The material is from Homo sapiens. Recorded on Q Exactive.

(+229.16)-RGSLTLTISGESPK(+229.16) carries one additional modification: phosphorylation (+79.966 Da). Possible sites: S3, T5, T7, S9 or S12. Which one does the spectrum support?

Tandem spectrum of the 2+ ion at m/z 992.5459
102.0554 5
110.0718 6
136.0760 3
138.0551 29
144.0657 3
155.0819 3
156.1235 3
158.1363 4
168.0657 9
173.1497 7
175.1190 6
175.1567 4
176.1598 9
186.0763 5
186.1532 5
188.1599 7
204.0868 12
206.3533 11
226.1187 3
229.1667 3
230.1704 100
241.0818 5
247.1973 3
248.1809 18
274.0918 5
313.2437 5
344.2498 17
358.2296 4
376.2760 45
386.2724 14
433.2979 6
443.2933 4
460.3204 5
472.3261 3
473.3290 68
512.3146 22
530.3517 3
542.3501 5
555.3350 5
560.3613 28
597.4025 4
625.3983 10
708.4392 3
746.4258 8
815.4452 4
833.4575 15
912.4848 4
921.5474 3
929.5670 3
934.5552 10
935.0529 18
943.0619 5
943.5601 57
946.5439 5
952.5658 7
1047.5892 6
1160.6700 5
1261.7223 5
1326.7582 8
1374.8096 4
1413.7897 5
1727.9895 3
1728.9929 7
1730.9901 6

Modification site S3, peptide (+229.16)-RGS(+79.97)LTLTISGESPK(+229.16). The ion evidence from y(10) at 1261.7223 and y(11) at 1374.8096 matches a modified S3 and not a modification on T5. A modification at S3 accounts for y(8) at 1047.5892, y(9) at 1160.6700 and y(10) at 1261.7223, whereas one at T7 does not. The ions y(6) at 833.4575, y(8) at 1047.5892 and y(10) at 1261.7223 fit S3 and not S9.

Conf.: high
Ion assignments: 230.1704 = cleaved tag | 473.3290 = y(2) | 943.5601 = parent-H3PO4++ | 376.2760 = y(1) | 560.3613 = y(3) | 512.3146 = b(3)-H3PO4 | 833.4575 = y(6) | 386.2724 = b(1) | 625.3983 = b(4)-H3PO4 | 746.4258 = y(5) | 1326.7582 = b(11)-H3PO4 | 1047.5892 = y(8) | 542.3501 = y(3)-H2O | 1261.7223 = y(10) | 1413.7897 = b(12)-H3PO4 | 102.0554 = Imm-E | 946.5439 = y(7) | 1160.6700 = y(9) | 443.2933 = b(2) | 815.4452 = y(6)-H2O | 1374.8096 = y(11)